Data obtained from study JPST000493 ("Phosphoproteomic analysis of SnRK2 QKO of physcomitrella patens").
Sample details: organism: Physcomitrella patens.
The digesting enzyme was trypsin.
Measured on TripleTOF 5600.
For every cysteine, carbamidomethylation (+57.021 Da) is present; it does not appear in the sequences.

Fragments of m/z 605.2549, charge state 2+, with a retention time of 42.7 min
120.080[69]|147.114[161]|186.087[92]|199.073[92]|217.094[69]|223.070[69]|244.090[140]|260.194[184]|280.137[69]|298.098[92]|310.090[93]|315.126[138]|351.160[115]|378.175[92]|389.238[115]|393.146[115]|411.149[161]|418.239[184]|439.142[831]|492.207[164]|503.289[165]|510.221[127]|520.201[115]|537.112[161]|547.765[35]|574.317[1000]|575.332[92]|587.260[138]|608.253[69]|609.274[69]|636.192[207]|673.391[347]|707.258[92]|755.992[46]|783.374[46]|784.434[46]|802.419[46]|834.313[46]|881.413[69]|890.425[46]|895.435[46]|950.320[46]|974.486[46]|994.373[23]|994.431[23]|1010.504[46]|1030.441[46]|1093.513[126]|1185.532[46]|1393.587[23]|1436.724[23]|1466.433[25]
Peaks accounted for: 147.114 y1; 186.087 internal AN; 223.070 b2-H2O; 260.194 y2; 389.238 y3; 439.142 b4-H3PO4; 503.289 y4; 574.317 y5; 636.192 b5; 673.391 y6; 784.434 y7-H2O; 802.419 y7; 950.320 b8
Peptide matches:
- (pyro)-QES(ph)EVANELK | almost certain
Modified residues: cyclisation to pyroglutamate on the N-terminus and phosphorylation on S3; Molecular formula: C47H77N12O23P; Calculated monoisotopic mass: 1208.4962 Da; Mass error: -0.8 ppm; Intensity explained: 51%; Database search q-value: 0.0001; Order taken from the database: Q1-S3